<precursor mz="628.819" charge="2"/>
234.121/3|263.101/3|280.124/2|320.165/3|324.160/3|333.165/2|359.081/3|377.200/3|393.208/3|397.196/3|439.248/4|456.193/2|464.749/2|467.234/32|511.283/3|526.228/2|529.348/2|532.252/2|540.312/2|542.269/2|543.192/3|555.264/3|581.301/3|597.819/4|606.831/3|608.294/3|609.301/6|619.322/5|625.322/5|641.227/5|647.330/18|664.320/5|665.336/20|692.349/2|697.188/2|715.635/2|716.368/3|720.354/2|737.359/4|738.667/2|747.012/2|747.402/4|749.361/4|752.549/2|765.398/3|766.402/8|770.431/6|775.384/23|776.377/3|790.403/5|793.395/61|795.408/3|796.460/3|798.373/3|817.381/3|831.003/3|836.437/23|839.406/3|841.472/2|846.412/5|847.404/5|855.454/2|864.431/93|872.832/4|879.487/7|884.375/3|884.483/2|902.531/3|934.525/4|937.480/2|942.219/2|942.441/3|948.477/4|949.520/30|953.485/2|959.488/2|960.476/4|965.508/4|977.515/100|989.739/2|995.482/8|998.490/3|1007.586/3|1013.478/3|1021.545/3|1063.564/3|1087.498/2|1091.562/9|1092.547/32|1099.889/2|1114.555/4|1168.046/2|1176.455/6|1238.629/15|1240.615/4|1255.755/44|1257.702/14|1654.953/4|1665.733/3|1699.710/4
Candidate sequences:
1. RYFPTQALNF 99%
Modified residues: none
Calculated monoisotopic mass: 1255.6350 Da
Explained intensity: 59%
Cleavages seen: 7 of 9
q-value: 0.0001
Stretches of unproven order: R1-Y2, P4-T5
Ion assignments: [(263.101, "y2-NH3"), (280.124, "y2"), (320.165, "b2"), (324.160, "b5-H2O 2+"), (333.165, "b5 2+"), (393.208, "y3"), (397.196, "b6 2+"), (439.248, "a3"), (467.234, "b3"), (511.283, "PTQAL internal"), (625.322, "PTQALN internal"), (647.330, "b5-H2O"), (665.336, "b5"), (765.398, "a6"), (775.384, "b6-H2O"), (776.377, "b6-NH3"), (790.403, "y7"), (793.395, "b6"), (836.437, "a7"), (846.412, "b7-H2O"), (847.404, "b7-NH3"), (864.431, "b7"), (937.480, "y8"), (949.520, "a8"), (959.488, "b8-H2O"), (960.476, "b8-NH3"), (977.515, "b8"), (1063.564, "a9"), (1091.562, "b9")]

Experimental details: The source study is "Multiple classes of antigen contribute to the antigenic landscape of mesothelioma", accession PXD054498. The sample was obtained from Homo sapiens. Sample conditions: material: pleural effusion cells; clinical group: epithelioid malignant pleural mesothelioma; extract: HLA class I peptides (W6/32 immunoprecipitation). The samples were not digested with a protease. Instrument used: Bruker Daltonics timsTOF series.